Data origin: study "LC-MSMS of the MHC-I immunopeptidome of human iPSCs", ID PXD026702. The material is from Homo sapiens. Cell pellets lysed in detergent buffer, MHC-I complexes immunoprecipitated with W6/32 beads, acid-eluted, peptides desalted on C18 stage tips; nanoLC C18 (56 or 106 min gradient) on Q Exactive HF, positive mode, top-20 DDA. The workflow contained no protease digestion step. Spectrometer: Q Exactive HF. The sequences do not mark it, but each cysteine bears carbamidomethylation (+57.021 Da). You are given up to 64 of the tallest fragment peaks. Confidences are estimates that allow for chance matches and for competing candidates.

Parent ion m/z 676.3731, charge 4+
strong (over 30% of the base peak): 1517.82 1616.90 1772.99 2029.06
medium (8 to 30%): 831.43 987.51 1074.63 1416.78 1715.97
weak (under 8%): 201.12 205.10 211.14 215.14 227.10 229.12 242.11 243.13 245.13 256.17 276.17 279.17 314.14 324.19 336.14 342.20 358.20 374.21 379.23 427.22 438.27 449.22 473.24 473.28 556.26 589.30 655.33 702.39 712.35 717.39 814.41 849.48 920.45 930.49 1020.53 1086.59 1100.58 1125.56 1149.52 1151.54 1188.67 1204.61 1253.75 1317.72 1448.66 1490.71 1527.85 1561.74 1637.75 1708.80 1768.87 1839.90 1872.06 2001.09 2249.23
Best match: FKPSEIEVGVVTVENPKFRILTEA
Match probability: 99%
Mods: none
Elemental formula: C124H200N30O37
Intensity explained: 54%
Bonds covered: 13 of 23
Taxon: Homo sapiens
Order not shown by the fragments: F1-K2, P3-E5, P16-K17, F18-A24
Fragment matches: 201.12 is VT internal, 215.14 is LT internal, 229.12 is EV internal, 243.13 is EI internal, 256.17 is VGV internal, 276.17 is b2, 314.14 is PSE internal, 324.19 is IEV-H2O internal, 342.20 is IEV internal, 427.22 is PSEI internal, 556.26 is PSEIE internal, 589.30 is b5, 655.33 is PSEIEV internal, 702.39 is b6, 831.43 is b7, 849.48 is y7, 930.49 is b8, 987.51 is b9, 1074.63 is y9, 1086.59 is b10, 1188.67 is y10, 1317.72 is y11, 1416.78 is y12, 1517.82 is y13, 1616.90 is y14, 1715.97 is y15, 1772.99 is y16, 1872.06 is y17